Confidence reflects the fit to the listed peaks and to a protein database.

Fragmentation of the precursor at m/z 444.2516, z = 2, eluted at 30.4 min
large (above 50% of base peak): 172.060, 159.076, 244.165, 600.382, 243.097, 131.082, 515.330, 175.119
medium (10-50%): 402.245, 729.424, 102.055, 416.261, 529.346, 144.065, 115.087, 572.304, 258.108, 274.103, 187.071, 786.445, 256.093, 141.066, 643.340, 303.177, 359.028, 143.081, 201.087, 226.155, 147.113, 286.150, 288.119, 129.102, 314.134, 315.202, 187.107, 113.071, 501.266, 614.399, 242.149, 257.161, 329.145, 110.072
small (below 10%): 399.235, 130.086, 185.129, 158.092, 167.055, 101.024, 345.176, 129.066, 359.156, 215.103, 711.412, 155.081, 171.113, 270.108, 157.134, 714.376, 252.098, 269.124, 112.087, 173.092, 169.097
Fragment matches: 159.076 is b2; 131.082 is a2; 515.330 is y5; 175.119 is y1; 402.245 is y4; 729.424 is y7; 274.103 is b3; 256.093 is b3-H2O; 141.066 is b2-H2O; 614.399 is y6; 242.149 is IGA internal; 257.161 is y2-NH3; 158.092 is y1-NH3; 711.412 is y7-H2O; 112.087 is R-NH3 immonium
Peptide call: ASDVIGAVR
Confidence: very high
Chemical formula: C37H66N12O13
Calculated monoisotopic mass: 886.4872 Da
Error: +1.6 ppm
Share of listed intensity explained: 32%
Bond coverage: 5 of 8
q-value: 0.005
Measured neutral mass: 886.489 Da
Order not shown by the fragments: A1-S2, G6-V8

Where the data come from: The sample was taken from Synechococcus elongatus PCC 7942 = FACHB-805. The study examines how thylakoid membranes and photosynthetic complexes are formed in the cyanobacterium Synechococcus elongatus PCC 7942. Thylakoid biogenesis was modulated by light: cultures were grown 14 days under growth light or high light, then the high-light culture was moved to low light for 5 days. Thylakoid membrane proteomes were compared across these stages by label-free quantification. Digestion was done with trypsin. What were the spectra measured on? Q Exactive.